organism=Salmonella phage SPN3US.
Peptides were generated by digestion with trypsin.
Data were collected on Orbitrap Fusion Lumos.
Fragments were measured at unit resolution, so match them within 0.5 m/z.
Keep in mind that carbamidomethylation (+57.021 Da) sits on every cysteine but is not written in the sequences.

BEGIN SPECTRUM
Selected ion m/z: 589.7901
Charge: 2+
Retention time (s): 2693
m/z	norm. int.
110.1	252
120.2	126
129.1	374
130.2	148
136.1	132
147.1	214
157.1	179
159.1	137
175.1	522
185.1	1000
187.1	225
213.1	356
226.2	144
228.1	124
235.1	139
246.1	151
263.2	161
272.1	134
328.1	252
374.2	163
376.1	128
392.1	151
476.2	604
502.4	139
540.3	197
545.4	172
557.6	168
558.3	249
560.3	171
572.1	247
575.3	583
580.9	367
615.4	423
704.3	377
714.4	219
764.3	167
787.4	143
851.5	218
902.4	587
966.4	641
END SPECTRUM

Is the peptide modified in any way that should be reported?
Reportable modification: yes; oxidation on M4.

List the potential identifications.
VLDM[+15.9949]EVSVDR
Probability: 99%
Lower-ranked matches: none

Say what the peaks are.
- 157.1: y1-H2O
- 175.1: y1
- 185.1: a2
- 213.1: b2
- 272.1: y2-H2O
- 328.1: b3
- 476.2: y4
- 540.3: y9++
- 558.3: y5-NH3
- 575.3: y5
- 580.9: parent-H2O++
- 704.3: y6
- 851.5: y7
- 966.4: y8

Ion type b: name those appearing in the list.
b2 and b3.

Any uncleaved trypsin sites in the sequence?
Zero missed sites.

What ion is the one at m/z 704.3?
The peak at m/z 704.3 comes from y6, that is, the last 6 residues (EVSVDR), charge 1+.

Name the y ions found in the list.
y1, y4, y5, y6, y7, y8 and y9.